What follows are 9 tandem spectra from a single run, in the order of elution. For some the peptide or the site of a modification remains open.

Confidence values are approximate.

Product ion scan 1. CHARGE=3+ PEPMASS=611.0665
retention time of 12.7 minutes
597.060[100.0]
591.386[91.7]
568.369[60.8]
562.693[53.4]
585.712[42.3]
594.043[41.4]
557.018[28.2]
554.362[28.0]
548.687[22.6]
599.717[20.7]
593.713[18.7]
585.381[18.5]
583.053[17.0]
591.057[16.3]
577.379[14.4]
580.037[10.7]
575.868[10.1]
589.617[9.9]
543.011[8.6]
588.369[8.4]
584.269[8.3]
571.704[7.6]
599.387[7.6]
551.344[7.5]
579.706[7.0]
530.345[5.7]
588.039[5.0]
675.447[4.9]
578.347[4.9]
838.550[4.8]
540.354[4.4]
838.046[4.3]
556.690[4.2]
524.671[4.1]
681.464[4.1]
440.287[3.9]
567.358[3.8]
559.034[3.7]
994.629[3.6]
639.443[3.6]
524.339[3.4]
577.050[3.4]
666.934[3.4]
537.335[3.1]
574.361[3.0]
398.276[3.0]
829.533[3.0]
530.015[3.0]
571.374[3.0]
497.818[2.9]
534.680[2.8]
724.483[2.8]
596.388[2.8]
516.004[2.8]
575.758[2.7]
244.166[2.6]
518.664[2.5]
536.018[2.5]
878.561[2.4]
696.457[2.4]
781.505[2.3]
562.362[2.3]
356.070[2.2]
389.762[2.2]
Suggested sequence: RIRVRRGGRKRPVPK - 90%
Formula: C78H147N35O16
Share of listed intensity explained: 11%
Bonds covered: 8 of 14
Species: Homo sapiens
Precursor neutral mass: 1830.178 Da
Ion assignments: y2 244.166, y4 440.287, y9^2+ 497.818, b9^2+ 554.362, y14^3+ 559.034, y10-NH3^2+ 567.358, y10^2+ 575.868, y5 596.388, b5 681.464, b11^2+ 696.457, y6 724.483, y13^2+ 781.505, y14-NH3^2+ 829.533, y14^2+ 838.046, y14^2+ isotope 838.550, y9 994.629

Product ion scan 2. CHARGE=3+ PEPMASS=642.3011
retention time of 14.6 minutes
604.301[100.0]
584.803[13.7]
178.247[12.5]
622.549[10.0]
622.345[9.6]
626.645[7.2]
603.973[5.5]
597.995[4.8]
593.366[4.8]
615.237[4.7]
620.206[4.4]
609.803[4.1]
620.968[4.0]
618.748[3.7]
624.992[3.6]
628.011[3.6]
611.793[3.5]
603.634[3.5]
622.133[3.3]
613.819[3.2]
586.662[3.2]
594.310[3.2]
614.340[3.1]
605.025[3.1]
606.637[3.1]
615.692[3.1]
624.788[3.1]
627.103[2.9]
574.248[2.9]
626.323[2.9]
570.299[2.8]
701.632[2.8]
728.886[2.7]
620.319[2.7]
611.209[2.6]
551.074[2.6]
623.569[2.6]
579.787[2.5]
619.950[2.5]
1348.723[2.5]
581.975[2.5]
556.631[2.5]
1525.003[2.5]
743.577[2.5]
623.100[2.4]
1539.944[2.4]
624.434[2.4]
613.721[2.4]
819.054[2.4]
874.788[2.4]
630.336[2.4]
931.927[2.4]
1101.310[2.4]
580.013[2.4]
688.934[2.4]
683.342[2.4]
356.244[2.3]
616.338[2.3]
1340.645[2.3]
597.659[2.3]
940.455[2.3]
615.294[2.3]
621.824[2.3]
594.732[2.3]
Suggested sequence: none found
Precursor neutral mass: 1923.881 Da

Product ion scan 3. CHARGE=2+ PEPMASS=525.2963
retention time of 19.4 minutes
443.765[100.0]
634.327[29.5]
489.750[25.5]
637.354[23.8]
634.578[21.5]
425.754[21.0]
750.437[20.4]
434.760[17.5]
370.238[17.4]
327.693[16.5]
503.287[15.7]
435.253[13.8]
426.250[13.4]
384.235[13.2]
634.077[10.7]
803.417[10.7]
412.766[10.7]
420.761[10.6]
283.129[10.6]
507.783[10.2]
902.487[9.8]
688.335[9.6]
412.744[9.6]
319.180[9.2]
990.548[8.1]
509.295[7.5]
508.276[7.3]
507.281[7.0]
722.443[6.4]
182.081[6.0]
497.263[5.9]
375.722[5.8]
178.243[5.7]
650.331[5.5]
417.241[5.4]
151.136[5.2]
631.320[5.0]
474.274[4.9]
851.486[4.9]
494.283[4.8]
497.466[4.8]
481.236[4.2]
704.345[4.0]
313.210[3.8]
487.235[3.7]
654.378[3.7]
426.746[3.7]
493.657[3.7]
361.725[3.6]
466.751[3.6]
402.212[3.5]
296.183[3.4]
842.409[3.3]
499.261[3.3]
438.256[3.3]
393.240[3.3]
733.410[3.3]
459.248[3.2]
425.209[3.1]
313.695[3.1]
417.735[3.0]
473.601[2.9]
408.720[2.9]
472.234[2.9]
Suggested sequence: RRAAAQLTY - 85%
Formula: C45H76N16O13
Share of listed intensity explained: 29%
Bonds covered: 4 of 8
Species: Homo sapiens
Precursor neutral mass: 1048.578 Da
Ion assignments: y1 182.081, y2 283.129, b2-NH3 296.183, b2 313.210, b6-NH3^2+ 319.180, b6^2+ 327.693, b7-NH3^2+ 375.722, b7^2+ 384.235, b8-H2O^2+ 425.754, b8-NH3^2+ 426.250, b8^2+ 434.760, b4-NH3 438.256, b5-NH3 509.295, b6-NH3 637.354, b6 654.378, b7-NH3 750.437, b8-NH3 851.486

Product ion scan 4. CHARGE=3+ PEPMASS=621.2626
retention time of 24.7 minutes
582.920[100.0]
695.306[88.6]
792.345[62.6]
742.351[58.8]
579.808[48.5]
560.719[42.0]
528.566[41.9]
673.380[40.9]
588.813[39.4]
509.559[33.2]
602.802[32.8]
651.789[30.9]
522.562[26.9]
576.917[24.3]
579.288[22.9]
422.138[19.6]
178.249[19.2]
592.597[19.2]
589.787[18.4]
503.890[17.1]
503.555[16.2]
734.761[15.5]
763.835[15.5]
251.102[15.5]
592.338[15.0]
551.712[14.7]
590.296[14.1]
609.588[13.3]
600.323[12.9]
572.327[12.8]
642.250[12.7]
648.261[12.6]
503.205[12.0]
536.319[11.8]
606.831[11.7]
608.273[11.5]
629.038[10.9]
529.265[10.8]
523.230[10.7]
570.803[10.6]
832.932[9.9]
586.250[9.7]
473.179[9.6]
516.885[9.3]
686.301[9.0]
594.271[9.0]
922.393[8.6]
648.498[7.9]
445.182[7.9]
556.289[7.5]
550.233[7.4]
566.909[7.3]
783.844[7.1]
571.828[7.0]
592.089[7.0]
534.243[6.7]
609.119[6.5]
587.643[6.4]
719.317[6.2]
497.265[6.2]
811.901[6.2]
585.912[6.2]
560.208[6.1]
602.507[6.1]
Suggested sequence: DYGHSSSRDDYPSRGY - 99%
Formula: C78H108N24O30
Share of listed intensity explained: 48%
Bonds covered: 9 of 15
Precursor neutral mass: 1860.766 Da
Ion assignments: a2 251.102, a4 445.182, b4 473.179, b9^2+ 503.205, y13^3+ 509.559, y14^3+ 528.566, b10-H2O^2+ 551.712, b5 560.208, b10^2+ 560.719, y5 579.288, y15^3+ 582.920, y10^2+ 608.273, b11^2+ 642.250, y11^2+ 651.789, y12-H2O^2+ 686.301, y12^2+ 695.306, y6 742.351, y13^2+ 763.835, y14^2+ 792.345

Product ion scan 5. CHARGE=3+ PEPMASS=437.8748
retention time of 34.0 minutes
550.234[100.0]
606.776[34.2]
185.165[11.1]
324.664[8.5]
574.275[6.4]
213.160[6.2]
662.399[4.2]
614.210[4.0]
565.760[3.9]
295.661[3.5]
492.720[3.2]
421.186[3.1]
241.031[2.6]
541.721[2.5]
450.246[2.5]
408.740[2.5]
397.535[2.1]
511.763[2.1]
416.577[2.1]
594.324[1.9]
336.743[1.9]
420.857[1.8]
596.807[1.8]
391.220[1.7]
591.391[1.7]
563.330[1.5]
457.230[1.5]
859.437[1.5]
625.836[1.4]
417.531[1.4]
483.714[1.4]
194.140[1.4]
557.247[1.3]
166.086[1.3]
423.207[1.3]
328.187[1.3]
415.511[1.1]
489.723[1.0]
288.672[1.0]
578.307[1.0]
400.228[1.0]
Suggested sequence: no reliable match
Precursor neutral mass: 1310.603 Da

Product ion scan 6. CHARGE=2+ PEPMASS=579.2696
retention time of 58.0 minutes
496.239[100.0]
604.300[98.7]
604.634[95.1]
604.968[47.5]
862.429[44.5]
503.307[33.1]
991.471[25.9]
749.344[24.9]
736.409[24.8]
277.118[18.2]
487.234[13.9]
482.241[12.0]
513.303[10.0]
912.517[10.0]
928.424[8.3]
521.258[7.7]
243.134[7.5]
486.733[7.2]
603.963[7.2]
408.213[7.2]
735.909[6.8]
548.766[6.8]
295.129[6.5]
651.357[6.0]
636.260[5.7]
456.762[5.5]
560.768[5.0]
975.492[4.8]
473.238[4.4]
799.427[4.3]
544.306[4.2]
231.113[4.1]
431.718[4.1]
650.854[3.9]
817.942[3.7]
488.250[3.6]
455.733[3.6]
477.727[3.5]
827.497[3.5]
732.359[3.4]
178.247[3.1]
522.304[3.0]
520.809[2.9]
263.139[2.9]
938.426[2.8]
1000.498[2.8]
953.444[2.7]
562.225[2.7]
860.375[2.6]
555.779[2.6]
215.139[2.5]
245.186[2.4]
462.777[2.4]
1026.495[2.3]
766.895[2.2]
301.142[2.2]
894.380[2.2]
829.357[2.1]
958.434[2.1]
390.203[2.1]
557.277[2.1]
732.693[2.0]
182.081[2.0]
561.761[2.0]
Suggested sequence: none found
Precursor neutral mass: 1156.525 Da

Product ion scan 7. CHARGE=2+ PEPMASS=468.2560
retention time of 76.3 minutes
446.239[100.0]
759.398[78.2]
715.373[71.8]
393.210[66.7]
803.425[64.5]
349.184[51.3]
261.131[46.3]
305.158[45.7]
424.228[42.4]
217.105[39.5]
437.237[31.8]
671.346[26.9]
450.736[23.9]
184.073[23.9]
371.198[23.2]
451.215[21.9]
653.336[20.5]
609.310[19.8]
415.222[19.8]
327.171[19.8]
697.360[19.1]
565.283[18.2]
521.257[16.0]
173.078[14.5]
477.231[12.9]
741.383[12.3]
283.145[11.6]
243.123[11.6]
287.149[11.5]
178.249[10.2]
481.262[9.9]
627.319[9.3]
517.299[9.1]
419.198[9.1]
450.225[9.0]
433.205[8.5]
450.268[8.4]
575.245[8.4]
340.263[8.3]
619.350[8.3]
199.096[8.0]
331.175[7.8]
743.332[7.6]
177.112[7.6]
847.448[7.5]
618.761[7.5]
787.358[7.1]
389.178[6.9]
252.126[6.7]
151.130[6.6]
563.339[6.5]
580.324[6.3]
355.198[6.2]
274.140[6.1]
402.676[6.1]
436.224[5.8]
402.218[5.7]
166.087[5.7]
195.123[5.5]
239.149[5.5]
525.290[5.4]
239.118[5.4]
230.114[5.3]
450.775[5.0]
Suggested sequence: no peptide assigned
Precursor neutral mass: 934.497 Da

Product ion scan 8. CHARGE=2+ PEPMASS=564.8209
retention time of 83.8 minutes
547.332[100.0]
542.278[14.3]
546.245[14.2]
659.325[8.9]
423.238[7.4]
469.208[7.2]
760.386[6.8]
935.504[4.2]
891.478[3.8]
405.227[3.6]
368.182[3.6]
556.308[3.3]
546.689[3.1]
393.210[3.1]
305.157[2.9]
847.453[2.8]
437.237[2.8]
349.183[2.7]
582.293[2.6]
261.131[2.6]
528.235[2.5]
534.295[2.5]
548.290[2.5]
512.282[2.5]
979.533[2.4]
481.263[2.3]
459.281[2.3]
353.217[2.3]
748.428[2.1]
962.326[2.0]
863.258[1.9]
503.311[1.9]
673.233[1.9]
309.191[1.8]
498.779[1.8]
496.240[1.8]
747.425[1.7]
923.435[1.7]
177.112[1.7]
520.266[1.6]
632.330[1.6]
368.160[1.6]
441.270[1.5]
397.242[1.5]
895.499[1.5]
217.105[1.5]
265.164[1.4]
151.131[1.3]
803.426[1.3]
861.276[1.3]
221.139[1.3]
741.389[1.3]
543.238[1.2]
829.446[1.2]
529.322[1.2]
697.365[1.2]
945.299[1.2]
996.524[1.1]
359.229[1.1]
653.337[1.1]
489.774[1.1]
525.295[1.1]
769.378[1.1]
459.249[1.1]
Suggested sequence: no confident match
Precursor neutral mass: 1127.627 Da

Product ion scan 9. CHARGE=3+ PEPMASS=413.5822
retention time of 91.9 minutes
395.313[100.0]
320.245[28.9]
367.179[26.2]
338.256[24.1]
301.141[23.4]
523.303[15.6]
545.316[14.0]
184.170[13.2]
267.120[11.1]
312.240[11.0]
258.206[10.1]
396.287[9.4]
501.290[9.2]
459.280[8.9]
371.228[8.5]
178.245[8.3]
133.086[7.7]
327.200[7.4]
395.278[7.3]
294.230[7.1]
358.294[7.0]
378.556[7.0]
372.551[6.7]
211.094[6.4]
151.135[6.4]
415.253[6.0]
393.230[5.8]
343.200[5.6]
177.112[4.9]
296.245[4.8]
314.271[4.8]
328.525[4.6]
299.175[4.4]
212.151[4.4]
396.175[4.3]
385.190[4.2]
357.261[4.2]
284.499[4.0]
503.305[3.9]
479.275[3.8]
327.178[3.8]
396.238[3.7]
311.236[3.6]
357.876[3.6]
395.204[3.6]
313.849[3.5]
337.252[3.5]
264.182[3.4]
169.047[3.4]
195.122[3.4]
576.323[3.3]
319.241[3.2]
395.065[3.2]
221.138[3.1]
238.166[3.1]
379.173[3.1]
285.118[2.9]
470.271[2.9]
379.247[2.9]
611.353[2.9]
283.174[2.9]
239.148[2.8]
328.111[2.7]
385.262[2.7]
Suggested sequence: no peptide assigned
Precursor neutral mass: 1237.725 Da

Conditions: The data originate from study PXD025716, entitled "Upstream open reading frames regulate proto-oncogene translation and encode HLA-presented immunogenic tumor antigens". The sample was taken from Homo sapiens. Immunopeptidome study searching for HLA class I ligands derived from upstream open reading frames (uORFs) in malignant and benign tissues to find tumor-associated antigens. This deposit holds only benign CD34-enriched hematopoietic progenitor cells from five donors, each measured in 3 to 5 technical replicate injections. Recorded for this sample: material: CD34-enriched hematopoietic progenitor cells from mobilized blood; clinical group: benign (no hematological malignancy); extract: HLA class I peptides (W6/32 immunoaffinity); method: nano-LC-MS/MS, Orbitrap Fusion Lumos, CID, positive. The peptides were not produced by a protease digestion step. Acquired with CID fragmentation.